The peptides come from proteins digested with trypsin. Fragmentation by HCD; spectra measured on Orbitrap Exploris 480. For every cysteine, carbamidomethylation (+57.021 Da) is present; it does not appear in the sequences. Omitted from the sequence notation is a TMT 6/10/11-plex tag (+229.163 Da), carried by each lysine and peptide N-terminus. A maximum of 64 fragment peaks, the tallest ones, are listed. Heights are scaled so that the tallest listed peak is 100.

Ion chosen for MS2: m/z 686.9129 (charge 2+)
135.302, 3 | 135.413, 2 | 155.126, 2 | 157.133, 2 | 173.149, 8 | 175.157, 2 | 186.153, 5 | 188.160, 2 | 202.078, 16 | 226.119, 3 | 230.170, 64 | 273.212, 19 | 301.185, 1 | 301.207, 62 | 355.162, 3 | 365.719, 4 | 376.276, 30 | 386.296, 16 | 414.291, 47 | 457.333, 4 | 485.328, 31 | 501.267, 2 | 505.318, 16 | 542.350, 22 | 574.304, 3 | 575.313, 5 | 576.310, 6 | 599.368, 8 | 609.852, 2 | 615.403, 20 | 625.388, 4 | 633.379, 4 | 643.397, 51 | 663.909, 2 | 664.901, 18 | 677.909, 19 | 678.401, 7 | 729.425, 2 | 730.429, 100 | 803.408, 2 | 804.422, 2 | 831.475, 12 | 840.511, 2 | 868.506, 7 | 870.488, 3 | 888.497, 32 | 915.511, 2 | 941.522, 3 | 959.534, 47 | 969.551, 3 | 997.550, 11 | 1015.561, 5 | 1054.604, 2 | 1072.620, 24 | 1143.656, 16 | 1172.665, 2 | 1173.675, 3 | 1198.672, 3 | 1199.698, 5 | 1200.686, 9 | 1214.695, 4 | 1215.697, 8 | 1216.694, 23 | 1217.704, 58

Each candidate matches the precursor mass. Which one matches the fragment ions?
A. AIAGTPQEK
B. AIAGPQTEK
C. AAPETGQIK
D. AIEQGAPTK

A.

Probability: 99%
Fragment matches: internal-PQ at 226.119, tag ion at 230.170, a1 at 273.212, b1 at 301.207, internal-PQE at 355.162, y4++ at 365.719, y1 at 376.276, a2 at 386.296, b2 at 414.291, a3 at 457.333, b3 at 485.328, y2 at 505.318, b4 at 542.350, a5 at 615.403, b5-H2O at 625.388, y3 at 633.379, b5 at 643.397, p-H2O++ at 677.909, p-NH3++ at 678.401, y4 at 730.429, y5 at 831.475, a7 at 840.511, b7 at 868.506, y6-H2O at 870.488, y6 at 888.497, y7-H2O at 941.522, y7 at 959.534, a8 at 969.551, b8 at 997.550, y8-H2O at 1054.604, y8 at 1072.620